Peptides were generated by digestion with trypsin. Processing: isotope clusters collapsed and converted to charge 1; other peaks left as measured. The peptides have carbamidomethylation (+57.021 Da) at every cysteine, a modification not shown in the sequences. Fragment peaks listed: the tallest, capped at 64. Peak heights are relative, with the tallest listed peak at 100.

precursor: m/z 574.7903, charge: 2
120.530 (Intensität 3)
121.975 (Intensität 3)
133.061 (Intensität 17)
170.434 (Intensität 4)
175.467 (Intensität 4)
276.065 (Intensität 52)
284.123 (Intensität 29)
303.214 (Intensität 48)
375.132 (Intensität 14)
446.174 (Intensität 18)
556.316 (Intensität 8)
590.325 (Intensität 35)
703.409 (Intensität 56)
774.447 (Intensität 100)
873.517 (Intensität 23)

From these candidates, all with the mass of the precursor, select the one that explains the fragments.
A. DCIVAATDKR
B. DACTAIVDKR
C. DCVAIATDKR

Pick C, DCVAIATDKR. Matched fragment ions of the b and y series: 4 for A, 1 for B and 8 for C.

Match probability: 99%
Peak labels: b2 (276.07); y2 (303.21); b3 (375.13); b4 (446.17); y5 (590.33); y6 (703.41); y7 (774.45); y8 (873.52)